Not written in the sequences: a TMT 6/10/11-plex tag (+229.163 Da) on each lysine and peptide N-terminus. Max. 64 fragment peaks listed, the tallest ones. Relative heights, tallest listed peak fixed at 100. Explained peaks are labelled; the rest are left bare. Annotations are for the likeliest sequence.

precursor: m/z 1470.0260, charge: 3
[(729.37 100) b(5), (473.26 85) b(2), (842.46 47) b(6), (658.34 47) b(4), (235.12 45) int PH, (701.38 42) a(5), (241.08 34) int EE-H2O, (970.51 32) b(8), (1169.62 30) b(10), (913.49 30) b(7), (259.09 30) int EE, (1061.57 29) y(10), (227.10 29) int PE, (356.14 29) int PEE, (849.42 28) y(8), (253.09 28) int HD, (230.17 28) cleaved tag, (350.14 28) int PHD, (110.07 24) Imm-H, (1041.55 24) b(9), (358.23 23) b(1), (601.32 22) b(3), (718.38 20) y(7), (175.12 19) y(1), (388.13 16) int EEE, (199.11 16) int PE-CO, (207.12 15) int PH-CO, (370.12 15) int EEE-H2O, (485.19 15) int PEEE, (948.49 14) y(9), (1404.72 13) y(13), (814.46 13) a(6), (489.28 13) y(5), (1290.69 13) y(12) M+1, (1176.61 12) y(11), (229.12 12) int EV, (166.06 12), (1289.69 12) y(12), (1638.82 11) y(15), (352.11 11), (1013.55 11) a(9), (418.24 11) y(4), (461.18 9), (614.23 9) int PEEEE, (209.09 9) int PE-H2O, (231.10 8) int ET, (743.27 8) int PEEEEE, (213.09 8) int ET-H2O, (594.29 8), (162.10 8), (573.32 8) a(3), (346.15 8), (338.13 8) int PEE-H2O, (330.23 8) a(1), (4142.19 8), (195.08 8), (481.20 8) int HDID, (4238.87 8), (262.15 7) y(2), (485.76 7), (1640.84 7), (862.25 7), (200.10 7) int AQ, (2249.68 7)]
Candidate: QDQGAIAGAQPEEEEEEVDETGVEPHDIDLVMTQAGVSR
Confidence: 99%
Elemental formula: C180[13C]4H292N49[15N]O73S
Calculated monoisotopic mass: 4407.0499 Da
Explained intensity: 91%
Cleavages seen: 22 of 38
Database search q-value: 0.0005
Protein: NAC-A/B domain-containing protein (KIW84_052230, A0A9D5AEM8)

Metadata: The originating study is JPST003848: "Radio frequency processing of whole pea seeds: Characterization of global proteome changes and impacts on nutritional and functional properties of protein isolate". The sample was obtained from Lathyrus oleraceus subsp. oleraceus. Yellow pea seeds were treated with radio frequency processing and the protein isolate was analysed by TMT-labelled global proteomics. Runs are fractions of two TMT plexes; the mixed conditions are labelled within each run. The sample: material: seed protein isolate. The enzyme used for digestion was trypsin. Instrument = Q Exactive; fragmentation = HCD.